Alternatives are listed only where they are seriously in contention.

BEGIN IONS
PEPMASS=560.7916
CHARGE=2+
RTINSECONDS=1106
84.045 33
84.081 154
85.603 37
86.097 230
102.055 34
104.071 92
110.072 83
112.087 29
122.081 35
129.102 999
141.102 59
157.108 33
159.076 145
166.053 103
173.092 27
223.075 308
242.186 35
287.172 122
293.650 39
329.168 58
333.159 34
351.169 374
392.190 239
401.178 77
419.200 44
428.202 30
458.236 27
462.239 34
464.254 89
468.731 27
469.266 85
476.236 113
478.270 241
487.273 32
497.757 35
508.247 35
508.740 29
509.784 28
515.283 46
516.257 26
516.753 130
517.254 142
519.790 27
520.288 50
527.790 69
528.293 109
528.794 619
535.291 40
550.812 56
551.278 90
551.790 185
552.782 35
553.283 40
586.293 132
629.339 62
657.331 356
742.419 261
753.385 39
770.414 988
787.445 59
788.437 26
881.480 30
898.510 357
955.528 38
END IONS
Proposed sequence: RETAQAIKGM[+15.9949]
Match confidence: 99%
Modified residues: oxidation on M10 | Chemical formula: C45H81N15O16S | Monoisotopic mass: 1119.5706 Da | Bond coverage: 6 of 9 | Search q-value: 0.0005 | Protein's organism: Homo sapiens
Annotated peaks:
mz,ion
770.414,b_7
528.794,p-CH4SO^2
351.169,y_3
898.510,b_8
657.331,b_6
223.075,y_2
742.419,a_7
478.270,b_9^2
86.097,immonium L/I
551.790,p-H2O^2
84.081,immonium K-NH3
159.076,y_2-CH4SO
586.293,b_5
287.172,y_3-CH4SO
166.053,y_1
464.254,y_4
469.266,b_9-H2O^2
629.339,a_6
329.168,b_6^2
535.291,y_5
753.385,b_7-NH3
293.650,b_5^2
955.528,b_9
242.186,internal IK
333.159,y_3-H2O
102.055,immonium E
84.045,immonium E-H2O
881.480,b_8-NH3
112.087,immonium R-NH3
458.236,b_4
173.092,internal TA

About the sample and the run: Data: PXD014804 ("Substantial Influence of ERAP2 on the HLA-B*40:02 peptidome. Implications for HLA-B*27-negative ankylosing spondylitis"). The sample originates from Homo sapiens. Sample conditions: strain: HMy2.C1R transfected with HLA-B*40:02; material: B lymphoblastoid cells; extract: HLA class I-bound peptides (W6/32 immunoaffinity, acid elution). Protease treatment was omitted before the peptides were measured. Mass spectrometer Q Exactive, fragmentation HCD.